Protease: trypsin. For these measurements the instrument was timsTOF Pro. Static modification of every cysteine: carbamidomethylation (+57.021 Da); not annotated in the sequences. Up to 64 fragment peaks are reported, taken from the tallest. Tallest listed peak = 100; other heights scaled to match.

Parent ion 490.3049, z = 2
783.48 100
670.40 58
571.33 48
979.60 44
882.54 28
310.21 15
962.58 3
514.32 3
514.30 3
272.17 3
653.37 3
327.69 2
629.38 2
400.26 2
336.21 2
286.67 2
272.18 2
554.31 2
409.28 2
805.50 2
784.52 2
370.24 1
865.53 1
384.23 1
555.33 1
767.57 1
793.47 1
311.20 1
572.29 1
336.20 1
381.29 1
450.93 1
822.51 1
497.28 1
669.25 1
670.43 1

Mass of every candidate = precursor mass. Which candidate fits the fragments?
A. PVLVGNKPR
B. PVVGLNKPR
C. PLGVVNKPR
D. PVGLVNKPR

Final answer: A, PVLVGNKPR. b and y ions matched in the spectrum: 10 for A, 6 for B, 5 for C and 6 for D.

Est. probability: 0.99
Annotated peaks: 272.17 (y2+ +PR) | 400.26 (y3+ +K) | 514.30 (y4+ +N) | 571.33 (y5+ +G) | 670.40 (y6+ +V) | 783.48 (y7+ +L) | 882.54 (y8+ +V) | 310.21 (b3+ +PVL) | 409.28 (b4+ +V) | 805.50 (b8+) | 497.28 (y4-NH3+) | 554.31 (y5-NH3+) | 653.37 (y6-NH3+) | 865.53 (y8-NH3+) | 381.29 (a4+) | 979.60 (parent+)